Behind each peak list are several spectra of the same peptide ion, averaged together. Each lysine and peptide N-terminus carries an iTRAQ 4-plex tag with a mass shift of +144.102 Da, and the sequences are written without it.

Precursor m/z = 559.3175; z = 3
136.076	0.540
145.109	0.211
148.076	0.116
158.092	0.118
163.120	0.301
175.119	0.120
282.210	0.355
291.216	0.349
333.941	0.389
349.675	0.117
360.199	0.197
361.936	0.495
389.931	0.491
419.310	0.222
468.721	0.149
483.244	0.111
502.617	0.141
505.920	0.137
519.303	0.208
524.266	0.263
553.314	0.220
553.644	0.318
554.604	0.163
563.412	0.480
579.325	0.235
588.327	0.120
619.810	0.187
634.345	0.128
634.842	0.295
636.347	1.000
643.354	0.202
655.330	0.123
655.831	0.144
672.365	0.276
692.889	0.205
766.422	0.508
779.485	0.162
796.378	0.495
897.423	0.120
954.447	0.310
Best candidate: FVQSYQTDKK
Posterior probability: 99%
Runners-up: nothing close
PTMs: only the fixed ones
Calculated mass: 1674.9306 Da
Bond coverage: 6 of 9
Stretches of unproven order: S4-Q6, T7-D8
Fragment ions:
136.076 immonium Y
563.412 y2
282.210 y2^2
291.216 y1
553.644 p-NH3^3
634.842 y8-NH3^2
579.325 y7^2
553.314 p-H2O^3
145.109 whole tag
519.303 b3
692.889 y9^2
643.354 y8^2
779.485 y4
634.345 y8-H2O^2
588.327 b4-H2O

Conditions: Origin (species): Plasmodium falciparum. Note that fragmentation was by HCD.